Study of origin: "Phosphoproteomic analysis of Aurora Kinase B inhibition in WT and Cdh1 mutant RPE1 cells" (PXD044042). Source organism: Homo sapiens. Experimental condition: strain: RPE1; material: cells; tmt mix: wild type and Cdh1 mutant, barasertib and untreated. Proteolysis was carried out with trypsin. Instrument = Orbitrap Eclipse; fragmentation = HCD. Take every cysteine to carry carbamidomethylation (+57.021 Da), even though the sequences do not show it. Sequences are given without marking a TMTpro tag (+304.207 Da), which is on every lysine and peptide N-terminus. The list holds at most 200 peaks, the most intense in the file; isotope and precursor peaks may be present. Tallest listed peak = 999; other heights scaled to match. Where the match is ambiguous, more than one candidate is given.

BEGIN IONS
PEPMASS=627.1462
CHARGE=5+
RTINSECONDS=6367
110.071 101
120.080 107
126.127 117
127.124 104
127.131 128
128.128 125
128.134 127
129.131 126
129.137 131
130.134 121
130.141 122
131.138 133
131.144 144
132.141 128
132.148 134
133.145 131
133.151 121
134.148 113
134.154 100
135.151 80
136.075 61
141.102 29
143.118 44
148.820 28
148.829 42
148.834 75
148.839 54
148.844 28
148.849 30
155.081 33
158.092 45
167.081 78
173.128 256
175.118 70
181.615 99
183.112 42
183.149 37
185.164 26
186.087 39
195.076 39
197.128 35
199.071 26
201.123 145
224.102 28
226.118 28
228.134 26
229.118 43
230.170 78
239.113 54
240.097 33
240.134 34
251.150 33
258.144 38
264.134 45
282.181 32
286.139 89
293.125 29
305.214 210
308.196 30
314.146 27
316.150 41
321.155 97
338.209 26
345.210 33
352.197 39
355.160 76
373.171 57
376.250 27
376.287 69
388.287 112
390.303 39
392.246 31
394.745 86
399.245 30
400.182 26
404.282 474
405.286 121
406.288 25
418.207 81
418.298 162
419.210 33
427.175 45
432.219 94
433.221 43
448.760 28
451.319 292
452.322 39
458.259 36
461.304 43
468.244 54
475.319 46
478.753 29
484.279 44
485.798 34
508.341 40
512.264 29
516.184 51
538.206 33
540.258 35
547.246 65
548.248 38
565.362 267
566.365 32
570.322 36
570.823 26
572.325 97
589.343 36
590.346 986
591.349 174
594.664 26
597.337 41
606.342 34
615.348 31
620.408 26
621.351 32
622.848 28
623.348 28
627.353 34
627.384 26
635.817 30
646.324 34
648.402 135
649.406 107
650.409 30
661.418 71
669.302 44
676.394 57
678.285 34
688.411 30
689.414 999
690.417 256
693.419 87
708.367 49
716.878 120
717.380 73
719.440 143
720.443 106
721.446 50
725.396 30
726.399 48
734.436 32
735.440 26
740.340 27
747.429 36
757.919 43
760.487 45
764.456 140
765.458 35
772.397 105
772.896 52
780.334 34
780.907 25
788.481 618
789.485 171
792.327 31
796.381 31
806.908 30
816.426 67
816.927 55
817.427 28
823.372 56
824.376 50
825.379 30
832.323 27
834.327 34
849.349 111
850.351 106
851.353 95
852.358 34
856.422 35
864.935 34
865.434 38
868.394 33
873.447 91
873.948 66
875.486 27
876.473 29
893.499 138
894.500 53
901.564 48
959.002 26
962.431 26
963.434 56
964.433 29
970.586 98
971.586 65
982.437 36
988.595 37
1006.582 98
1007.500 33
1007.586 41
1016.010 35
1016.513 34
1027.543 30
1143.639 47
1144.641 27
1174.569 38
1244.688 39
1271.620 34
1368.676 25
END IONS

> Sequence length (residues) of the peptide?
Residues: 24.

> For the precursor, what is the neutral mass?
Result 3130.695 Da; calc: (m/z − 1.00728) × 5.

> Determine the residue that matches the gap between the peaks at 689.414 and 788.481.
The peaks are 99.067 apart, matching valine (V) with residue mass 99.068.

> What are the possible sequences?
1) IGDVVLSIDGINAQGMTHLEAQNK | secure, 99%

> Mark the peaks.
imm(H)	110.071
tag reporter	126.127
tag reporter	127.124
tag reporter	127.131
tag reporter	128.128
tag reporter	128.134
tag reporter	129.131
tag reporter	129.137
tag reporter	130.134
tag reporter	130.141
tag reporter	131.138
tag reporter	131.144
tag reporter	132.141
tag reporter	132.148
tag reporter	133.145
tag reporter	133.151
tag reporter	134.148
tag reporter	134.154
tag reporter	135.151
internal-NA-CO	158.092
internal-LS-CO	173.128
internal-LS-H2O	183.112
internal-NA	186.087
internal-LS	201.123
internal-IN	228.134
internal-ID	229.118
internal-TH	239.113
internal-HL	251.150
internal-IDG	286.139
tag ion	305.214
internal-NAQ	314.146
internal-SID	316.150
internal-THL	352.197
internal-SIDG	373.171
a1+	390.303
internal-DGIN	400.182
b1+	418.298
internal-GMTH	427.175
y1+	451.319
y1+ M+1	452.322
b2+	475.319
y2+	565.362
y2+ M+1	566.365
y7++	572.325
b3+	590.346
b3+ M+1	591.349
y8++	622.848
y8++ M+1	623.348
a4+	661.418
y3-NH3+	676.394
b4+	689.414
b4+ M+1	690.417
y3+	693.419
y10-NH3++	708.367
y10++	716.878
y10++ M+1	717.380
y4-NH3+	747.429
a5+	760.487
y4+	764.456
y4+ M+1	765.458
y11-NH3++	772.397
y11-NH3++ M+1	772.896
y11++	780.907
b5+	788.481
b5+ M+1	789.485
y12++	816.426
y12++ M+1	816.927
y12++ M+2	817.427
y13-NH3++	864.935
y13-NH3++ M+1	865.434
y13++	873.447
y13++ M+1	873.948
y5-H2O+	875.486
y5-NH3+	876.473
y5+	893.499
y5+ M+1	894.500
b6+	901.564
b7-H2O+	970.586
b7-H2O+ M+1	971.586
b7+	988.595
y6+	1006.582
y16-NH3++	1007.500
y6+ M+1	1007.586
y16++	1016.010
y16++ M+1	1016.513
y7+	1143.639
y7+ M+1	1144.641
y8+	1244.688

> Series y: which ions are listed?
y1, y2, y3, y4, y5, y6, y7, y8, y10, y11, y12, y13 and y16.

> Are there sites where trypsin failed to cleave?
There are none.